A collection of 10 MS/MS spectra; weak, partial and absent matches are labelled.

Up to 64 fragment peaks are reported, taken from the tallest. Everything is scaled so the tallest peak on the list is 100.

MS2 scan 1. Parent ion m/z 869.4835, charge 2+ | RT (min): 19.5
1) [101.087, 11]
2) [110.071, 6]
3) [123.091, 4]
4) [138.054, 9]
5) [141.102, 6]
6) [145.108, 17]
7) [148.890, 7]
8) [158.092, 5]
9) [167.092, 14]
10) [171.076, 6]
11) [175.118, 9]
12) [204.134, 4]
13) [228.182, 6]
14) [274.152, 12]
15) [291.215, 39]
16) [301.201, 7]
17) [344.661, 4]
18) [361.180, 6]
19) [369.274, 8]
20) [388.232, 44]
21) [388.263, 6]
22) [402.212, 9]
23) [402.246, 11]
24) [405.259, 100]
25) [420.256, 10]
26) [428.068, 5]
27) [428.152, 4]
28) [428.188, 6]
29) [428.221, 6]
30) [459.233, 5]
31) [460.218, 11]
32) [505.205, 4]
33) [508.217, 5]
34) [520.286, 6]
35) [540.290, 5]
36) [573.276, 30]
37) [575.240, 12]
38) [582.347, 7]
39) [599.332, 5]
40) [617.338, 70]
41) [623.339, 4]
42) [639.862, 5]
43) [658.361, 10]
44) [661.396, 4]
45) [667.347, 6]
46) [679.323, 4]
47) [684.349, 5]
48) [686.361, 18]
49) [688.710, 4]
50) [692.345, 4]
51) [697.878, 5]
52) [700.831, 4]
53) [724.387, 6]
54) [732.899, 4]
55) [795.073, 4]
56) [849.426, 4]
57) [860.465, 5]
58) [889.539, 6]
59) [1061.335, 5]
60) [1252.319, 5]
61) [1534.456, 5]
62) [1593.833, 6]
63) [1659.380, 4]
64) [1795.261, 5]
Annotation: 291.215 is y1, 405.259 is y2, 520.286 is y3, 617.338 is y4, 889.539 is y5, 274.152 is b1, 402.212 is b2, 459.233 is b3, 573.276 is b4, 686.361 is b5, 849.426 is b6, 667.347 is b9^2, 388.232 is y2-NH3, 599.332 is y4-H2O, 658.361 is a5
Proposed sequence: [+144.1021]-EQGNIYK[+144.1021]PN[+0.9840]NK[+144.1021]
Chance of being right: 99%
Chemical formula: C68[13C]9H124N19[15N]3O23
Theoretical neutral mass: 1736.9423 Da
Cleavages seen: 10 of 10
Source protein: Caveolin-1 (CAV1, Q03135)
Residues: 20-30
Species: Homo sapiens

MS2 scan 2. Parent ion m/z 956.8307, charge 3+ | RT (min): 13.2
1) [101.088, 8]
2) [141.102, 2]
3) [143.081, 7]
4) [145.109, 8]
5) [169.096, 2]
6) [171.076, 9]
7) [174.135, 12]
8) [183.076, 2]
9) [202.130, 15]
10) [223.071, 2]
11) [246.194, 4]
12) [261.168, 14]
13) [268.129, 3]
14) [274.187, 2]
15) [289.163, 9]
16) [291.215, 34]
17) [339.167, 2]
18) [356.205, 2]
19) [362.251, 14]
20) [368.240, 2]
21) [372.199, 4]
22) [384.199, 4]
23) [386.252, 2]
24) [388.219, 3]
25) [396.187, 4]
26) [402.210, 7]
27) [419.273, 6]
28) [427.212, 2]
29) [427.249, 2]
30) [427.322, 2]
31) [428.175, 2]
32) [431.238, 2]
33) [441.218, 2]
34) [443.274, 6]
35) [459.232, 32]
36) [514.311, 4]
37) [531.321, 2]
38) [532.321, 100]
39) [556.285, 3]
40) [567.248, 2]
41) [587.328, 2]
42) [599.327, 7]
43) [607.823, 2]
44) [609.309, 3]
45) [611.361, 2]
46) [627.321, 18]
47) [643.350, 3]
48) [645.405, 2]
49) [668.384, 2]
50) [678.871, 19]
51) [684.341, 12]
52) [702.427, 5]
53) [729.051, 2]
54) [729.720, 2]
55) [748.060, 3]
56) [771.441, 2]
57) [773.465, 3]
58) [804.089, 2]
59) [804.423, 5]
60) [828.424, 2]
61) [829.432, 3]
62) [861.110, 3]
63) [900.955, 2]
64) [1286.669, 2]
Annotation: 291.215 is y1, 362.251 is y2, 419.273 is y3, 532.321 is y4, 645.405 is y5, 702.427 is y6, 773.465 is y7, 643.350 is y12^2, 678.871 is y13^2, 828.424 is y16^2, 202.130 is b1, 289.163 is b2, 402.210 is b3, 459.232 is b4, 556.285 is b5, 627.321 is b6, 684.341 is b7, 274.187 is y1-NH3, 514.311 is y4-H2O, 384.199 is b3-H2O, 441.218 is b4-H2O, 609.309 is b6-H2O, 174.135 is a1, 261.168 is a2, 431.238 is a4, 599.327 is a6, 141.102 is int. PA-CO, 143.081 is int. P[+15.9949]G-CO, 169.096 is int. PA, 171.076 is int. P[+15.9949]G, 268.129 is int. P[+15.9949]GP, 339.167 is int. P[+15.9949]GPA, 386.252 is int. P[+15.9949]K[+144.1021], 396.187 is int. P[+15.9949]GPAG, 428.175 is int. P[+15.9949]GEAG, 443.274 is int. GP[+15.9949]K[+144.1021], 611.361 is int. PAGP[+15.9949]K[+144.1021], 668.384 is int. PAGP[+15.9949]K[+144.1021]G, 145.109 is cleaved tag
Proposed sequence: [+144.1021]-GSP[+15.9949]GPAGP[+15.9949]K[+144.1021]GSP[+15.9949]GEAGRP[+15.9949]GEAGLP[+15.9949]GAK[+144.1021]
Chance of being right: 75%

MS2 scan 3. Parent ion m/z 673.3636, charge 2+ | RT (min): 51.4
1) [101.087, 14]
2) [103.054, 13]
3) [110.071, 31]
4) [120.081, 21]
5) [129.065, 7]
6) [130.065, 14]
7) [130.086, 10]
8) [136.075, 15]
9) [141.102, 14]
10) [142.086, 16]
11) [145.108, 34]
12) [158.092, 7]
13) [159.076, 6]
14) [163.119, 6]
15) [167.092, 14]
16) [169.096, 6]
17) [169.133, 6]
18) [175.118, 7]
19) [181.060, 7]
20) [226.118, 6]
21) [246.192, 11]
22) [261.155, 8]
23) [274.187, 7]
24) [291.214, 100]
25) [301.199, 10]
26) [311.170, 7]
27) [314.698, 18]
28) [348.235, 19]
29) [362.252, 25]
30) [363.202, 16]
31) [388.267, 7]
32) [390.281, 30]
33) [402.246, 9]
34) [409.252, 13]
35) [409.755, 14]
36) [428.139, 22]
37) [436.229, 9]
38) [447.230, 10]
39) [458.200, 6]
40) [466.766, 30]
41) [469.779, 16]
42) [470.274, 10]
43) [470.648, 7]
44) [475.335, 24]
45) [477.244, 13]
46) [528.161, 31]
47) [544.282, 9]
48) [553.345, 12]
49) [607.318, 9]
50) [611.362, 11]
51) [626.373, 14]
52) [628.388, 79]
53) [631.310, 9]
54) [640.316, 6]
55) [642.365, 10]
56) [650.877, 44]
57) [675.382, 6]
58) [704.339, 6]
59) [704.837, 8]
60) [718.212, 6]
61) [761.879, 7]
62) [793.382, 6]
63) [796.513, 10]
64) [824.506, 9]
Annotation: 291.214 is y1, 390.281 is y2, 553.345 is y3, 607.318 is b4, 793.382 is b5, 274.187 is y1-NH3, 136.075 is immonium Y, 145.108 is cleaved tag
Proposed sequence: [+144.1021]-YLGEE[+57.0215]YVK[+144.1021]
Chance of being right: 60%

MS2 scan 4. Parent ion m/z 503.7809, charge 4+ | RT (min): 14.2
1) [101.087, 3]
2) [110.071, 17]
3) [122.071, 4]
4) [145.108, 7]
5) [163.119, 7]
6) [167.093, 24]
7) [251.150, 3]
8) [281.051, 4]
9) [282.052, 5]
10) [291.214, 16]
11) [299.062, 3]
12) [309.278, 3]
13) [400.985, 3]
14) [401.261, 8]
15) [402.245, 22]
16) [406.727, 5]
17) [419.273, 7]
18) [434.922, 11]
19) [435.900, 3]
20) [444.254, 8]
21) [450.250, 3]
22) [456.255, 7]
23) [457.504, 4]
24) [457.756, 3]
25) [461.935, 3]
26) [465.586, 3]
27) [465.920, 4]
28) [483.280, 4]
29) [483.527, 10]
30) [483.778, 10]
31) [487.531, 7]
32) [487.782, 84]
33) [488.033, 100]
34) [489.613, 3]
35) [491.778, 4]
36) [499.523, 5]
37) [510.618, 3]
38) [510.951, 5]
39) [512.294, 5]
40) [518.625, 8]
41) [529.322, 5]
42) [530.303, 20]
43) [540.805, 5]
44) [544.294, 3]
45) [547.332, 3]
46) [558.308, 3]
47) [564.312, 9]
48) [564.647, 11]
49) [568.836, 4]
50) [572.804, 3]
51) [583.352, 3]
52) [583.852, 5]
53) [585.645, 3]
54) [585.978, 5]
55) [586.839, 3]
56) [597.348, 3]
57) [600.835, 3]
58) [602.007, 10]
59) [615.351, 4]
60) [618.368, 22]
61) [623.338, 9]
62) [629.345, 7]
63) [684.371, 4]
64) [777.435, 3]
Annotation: 291.214 is y1, 419.273 is y2, 547.332 is y3, 618.368 is y4, 406.727 is y5^2, 491.778 is y7^2, 461.935 is y9^3, 510.951 is y10^3, 585.645 is y12^3, 544.294 is b7^2, 600.835 is b8^2, 465.586 is b9^3, 401.261 is y2-H2O, 402.245 is y2-NH3, 529.322 is y3-H2O, 530.303 is y3-NH3, 487.782 is prec-CH4SO^4, 499.523 is prec-NH3^4, 110.071 is immonium H, 145.108 is cleaved tag, 465.920 is b9^3 iso1, 488.033 is prec-CH4SO^4 iso1, 585.978 is y12^3 iso1
Proposed sequence: [+144.1021]-LHSM[+15.9949]K[+144.1021]EGIH[+57.0215]AQQK[+144.1021]
Chance of being right: 55%
Alternative assignments: [+144.1021]-LH[+57.0215]SM[+15.9949]K[+144.1021]EGIHAQQK[+144.1021] - 15%

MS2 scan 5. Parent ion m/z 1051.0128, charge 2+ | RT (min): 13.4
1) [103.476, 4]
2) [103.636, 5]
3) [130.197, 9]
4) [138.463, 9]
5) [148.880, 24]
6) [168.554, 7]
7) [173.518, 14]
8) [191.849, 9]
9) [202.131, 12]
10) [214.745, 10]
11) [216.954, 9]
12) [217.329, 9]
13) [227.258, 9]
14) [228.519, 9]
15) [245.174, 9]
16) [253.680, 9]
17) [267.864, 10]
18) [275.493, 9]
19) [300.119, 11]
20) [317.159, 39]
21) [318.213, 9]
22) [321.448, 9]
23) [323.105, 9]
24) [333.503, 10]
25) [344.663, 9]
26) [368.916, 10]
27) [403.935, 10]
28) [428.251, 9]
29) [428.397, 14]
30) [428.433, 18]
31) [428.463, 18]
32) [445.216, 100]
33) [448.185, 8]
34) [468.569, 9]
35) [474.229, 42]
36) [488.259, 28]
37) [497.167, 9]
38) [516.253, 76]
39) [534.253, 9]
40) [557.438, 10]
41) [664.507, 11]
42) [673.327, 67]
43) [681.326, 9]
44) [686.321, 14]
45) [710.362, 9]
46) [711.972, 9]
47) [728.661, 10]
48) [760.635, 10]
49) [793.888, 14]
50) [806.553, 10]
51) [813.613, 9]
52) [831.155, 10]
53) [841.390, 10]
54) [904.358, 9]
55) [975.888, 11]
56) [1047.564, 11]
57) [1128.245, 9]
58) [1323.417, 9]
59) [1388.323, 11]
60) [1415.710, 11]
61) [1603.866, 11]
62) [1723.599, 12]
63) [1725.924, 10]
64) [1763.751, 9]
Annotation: 474.229 is y4, 673.327 is y7, 1415.710 is y14, 202.131 is b1, 317.159 is b2, 445.216 is b4, 516.253 is b5, 686.321 is b7, 488.259 is a5, 300.119 is int. P[+15.9949]GE
Proposed sequence: [+144.1021]-GDAGAP[+15.9949]GAP[+15.9949]GGK[+144.1021]GDAGAP[+15.9949]GER
Chance of being right: 40%

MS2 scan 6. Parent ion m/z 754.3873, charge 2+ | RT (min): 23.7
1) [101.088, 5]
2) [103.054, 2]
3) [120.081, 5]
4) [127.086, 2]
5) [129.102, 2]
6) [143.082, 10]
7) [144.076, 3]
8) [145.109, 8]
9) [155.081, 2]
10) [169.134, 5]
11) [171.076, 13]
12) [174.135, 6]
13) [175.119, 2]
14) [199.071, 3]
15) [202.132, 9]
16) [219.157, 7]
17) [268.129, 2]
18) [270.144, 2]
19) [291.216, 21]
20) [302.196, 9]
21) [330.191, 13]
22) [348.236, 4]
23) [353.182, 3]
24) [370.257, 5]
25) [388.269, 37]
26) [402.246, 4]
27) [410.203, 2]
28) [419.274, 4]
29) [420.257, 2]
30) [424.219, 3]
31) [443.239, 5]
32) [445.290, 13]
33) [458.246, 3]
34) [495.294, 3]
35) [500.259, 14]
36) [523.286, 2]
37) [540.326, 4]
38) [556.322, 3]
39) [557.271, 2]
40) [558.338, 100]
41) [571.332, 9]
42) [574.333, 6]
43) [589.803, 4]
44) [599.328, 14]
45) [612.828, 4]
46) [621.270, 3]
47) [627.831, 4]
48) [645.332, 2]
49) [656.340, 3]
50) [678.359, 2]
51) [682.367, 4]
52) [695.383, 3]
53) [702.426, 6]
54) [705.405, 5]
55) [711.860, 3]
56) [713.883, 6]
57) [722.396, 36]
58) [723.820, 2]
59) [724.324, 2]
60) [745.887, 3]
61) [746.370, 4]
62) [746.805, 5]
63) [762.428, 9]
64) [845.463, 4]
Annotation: 291.216 is y1, 388.269 is y2, 445.290 is y3, 558.338 is y4, 705.405 is y5, 762.428 is y6, 589.803 is y10^2, 202.132 is b1, 330.191 is b2, 443.239 is b3, 500.259 is b4, 599.328 is b5, 746.370 is b6, 370.257 is y2-H2O, 540.326 is y4-H2O, 845.463 is y7-CH4SO, 682.367 is b6-CH4SO, 174.135 is a1, 302.196 is a2, 571.332 is a5, 722.396 is prec-CH4SO^2, 745.887 is prec-NH3^2, 127.086 is int. GP-CO, 143.082 is int. P[+15.9949]G-CO, 155.081 is int. GP, 171.076 is int. P[+15.9949]G, 268.129 is int. P[+15.9949]GP, 270.144 is int. P[+15.9949]GV, 621.270 is int. P[+15.9949]GVM[+15.9949]GF, 120.081 is immonium F, 145.109 is cleaved tag
Proposed sequence: [+144.1021]-GQP[+15.9949]GVM[+15.9949]GFP[+15.9949]GPK[+144.1021]
Chance of being right: 75%

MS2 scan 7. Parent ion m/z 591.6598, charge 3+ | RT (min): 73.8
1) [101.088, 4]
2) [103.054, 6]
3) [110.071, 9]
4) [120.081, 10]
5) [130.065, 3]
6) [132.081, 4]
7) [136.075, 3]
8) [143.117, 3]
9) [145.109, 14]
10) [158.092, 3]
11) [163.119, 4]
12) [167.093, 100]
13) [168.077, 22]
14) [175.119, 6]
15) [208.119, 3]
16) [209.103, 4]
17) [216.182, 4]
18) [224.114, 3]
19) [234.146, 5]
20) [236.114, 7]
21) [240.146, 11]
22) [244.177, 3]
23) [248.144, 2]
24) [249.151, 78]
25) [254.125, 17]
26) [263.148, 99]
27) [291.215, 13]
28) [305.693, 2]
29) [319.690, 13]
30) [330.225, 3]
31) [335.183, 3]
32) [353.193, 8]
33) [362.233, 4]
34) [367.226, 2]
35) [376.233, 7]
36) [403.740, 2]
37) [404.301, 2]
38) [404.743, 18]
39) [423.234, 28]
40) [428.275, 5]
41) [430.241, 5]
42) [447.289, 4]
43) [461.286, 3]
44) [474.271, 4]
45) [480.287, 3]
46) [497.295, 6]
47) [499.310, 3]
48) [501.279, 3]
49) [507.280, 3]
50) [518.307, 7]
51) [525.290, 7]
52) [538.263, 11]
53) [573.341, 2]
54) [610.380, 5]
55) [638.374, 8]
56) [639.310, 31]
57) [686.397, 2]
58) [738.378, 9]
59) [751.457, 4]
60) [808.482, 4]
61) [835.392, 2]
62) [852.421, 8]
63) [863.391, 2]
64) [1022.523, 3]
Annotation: 175.119 is y1, 423.234 is y3, 538.263 is y4, 639.310 is y5, 738.378 is y6, 852.421 is y7, 1022.523 is y9, 244.177 is b1, 525.290 is b3, 263.148 is b3^2, 638.374 is b4, 319.690 is b4^2, 751.457 is b5, 376.233 is b5^2, 808.482 is b6, 404.743 is b6^2, 461.286 is b7^2, 518.307 is b8^2, 158.092 is y1-NH3, 835.392 is y7-NH3, 507.280 is b3-H2O, 367.226 is b5-H2O^2, 216.182 is a1, 497.295 is a3, 610.380 is a4, 110.071 is immonium H, 120.081 is immonium F, 145.109 is cleaved tag
Proposed sequence: [+144.1021]-VSH[+57.0215]LLGINVTDFTR
Chance of being right: 75%

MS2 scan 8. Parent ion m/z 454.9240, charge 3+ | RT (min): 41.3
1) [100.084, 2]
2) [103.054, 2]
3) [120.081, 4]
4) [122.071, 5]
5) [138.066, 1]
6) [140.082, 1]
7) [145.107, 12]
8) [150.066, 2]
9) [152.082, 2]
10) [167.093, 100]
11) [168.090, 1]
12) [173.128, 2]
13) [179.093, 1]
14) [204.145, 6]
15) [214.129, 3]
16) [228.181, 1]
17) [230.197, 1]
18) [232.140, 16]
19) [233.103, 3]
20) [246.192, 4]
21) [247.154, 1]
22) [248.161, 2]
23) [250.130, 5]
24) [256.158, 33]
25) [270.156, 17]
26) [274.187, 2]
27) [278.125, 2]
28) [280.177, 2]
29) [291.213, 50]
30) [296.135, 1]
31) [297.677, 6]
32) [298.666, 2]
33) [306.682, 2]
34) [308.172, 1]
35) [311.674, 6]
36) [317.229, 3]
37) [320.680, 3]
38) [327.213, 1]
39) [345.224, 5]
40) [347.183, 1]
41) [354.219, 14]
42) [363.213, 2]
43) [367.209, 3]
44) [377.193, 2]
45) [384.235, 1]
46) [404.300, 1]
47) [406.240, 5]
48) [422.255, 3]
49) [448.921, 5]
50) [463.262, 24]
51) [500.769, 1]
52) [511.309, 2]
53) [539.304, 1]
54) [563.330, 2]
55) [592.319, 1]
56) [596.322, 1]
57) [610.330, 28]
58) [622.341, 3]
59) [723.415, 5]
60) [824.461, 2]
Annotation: 291.213 is y1, 406.240 is y2, 463.262 is y3, 610.330 is y4, 723.415 is y5, 824.461 is y6, 232.140 is b1, 345.224 is b2, 539.304 is b3, 270.156 is b3^2, 320.680 is b4^2, 274.187 is y1-NH3, 592.319 is y4-H2O, 500.769 is y7-H2O^2, 327.213 is b2-H2O, 622.341 is b4-H2O, 311.674 is b4-H2O^2, 204.145 is a1, 317.229 is a2, 511.309 is a3, 448.921 is prec-H2O^3, 278.125 is int. H[+57.0215]T-H2O, 280.177 is int. LH[+57.0215]-CO, 296.135 is int. H[+57.0215]T, 308.172 is int. LH[+57.0215], 120.081 is immonium F, 145.107 is cleaved tag
Proposed sequence: [+144.1021]-SLH[+57.0215]TLFGDK[+144.1021]
Chance of being right: 90%
Chemical formula: C56[13C]6H99N15[15N]2O17
Theoretical neutral mass: 1361.7547 Da
Cleavages seen: 8 of 8
Source protein: Albumin (ALB, P02768)
Residues: 89-97
Species: Homo sapiens

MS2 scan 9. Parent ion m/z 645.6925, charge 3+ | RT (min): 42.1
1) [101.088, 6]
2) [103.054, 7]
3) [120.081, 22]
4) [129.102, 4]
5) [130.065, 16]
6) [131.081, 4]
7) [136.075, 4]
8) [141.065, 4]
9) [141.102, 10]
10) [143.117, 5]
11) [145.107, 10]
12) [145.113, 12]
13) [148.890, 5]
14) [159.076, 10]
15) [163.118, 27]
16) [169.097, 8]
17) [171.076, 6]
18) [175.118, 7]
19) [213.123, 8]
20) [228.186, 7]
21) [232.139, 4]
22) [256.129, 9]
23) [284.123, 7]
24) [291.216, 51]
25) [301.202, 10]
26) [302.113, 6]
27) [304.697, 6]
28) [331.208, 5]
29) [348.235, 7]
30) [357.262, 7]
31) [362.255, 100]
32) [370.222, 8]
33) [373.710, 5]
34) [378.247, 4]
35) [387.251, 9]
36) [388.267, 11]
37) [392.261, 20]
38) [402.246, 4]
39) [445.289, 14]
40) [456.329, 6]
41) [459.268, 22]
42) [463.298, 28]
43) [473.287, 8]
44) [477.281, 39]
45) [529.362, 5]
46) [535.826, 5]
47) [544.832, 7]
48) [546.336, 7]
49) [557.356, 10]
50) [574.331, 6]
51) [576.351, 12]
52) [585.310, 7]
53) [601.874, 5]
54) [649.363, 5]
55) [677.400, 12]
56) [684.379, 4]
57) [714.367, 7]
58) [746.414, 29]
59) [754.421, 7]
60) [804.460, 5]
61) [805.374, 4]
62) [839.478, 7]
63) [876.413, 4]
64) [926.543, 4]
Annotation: 291.216 is y1, 362.255 is y2, 477.281 is y3, 576.351 is y4, 677.400 is y5, 754.421 is y11^2, 839.478 is y13^2, 159.076 is b2, 459.268 is y3-H2O, 141.065 is b2-H2O, 131.081 is a2, 557.356 is int. AVNK[+144.1021], 120.081 is immonium F
Proposed sequence: TGVAVNK[+144.1021]PAEFTVDAK[+144.1021]
Chance of being right: 99%
Chemical formula: C81[13C]6H143N21[15N]2O26
Theoretical neutral mass: 1934.0717 Da
Cleavages seen: 8 of 15
Source protein: Filamin-A (FLNA, P21333)
Residues: 685-700
Species: Homo sapiens

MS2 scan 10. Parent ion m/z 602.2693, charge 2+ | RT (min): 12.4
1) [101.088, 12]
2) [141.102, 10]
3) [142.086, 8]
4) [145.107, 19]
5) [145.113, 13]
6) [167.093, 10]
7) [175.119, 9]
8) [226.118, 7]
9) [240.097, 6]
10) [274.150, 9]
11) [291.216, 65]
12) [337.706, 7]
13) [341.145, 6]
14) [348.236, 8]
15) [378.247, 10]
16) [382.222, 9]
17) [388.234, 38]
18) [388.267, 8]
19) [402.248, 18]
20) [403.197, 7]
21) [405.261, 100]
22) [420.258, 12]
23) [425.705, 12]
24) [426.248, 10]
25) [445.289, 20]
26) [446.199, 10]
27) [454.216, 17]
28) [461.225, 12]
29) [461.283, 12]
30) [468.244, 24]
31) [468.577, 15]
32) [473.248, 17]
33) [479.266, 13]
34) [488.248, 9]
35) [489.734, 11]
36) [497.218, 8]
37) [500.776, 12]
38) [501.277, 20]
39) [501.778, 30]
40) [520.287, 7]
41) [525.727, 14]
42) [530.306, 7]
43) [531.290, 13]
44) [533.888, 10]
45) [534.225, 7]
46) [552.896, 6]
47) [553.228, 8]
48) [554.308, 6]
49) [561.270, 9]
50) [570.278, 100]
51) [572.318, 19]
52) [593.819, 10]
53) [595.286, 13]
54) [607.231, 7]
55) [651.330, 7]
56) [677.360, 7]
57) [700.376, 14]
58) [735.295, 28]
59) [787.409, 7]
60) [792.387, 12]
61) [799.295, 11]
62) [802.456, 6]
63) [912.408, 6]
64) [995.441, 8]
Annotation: 291.216 is y1, 405.261 is y2, 520.287 is y3, 651.330 is y4, 912.408 is y6, 553.228 is b3, 799.295 is b5, 388.234 is y2-NH3, 735.295 is b5-CH4SO, 570.278 is prec-CH4SO^2
Proposed sequence: [+144.1021]-M[+15.9949]SC[+71.0371]MDNK[+144.1021]
Chance of being right: 65%

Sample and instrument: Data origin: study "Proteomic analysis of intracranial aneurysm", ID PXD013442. The sample material stems from Homo sapiens. The study examines the proteomic basis of intracranial aneurysm formation, rupture and subsequent cerebral vasospasm. Pooled brain vessel tissue and serum from three patient subgroups with intracranial aneurysm and a control group without cerebrovascular disorder were compared by iTRAQ labelling, with each run holding all four groups. Sample conditions: material: brain vessel tissue; groups in itraq mix: control and three intracranial aneurysm subgroups (pooled). Digest: trypsin. Which instrument and fragmentation? LTQ Orbitrap and HCD.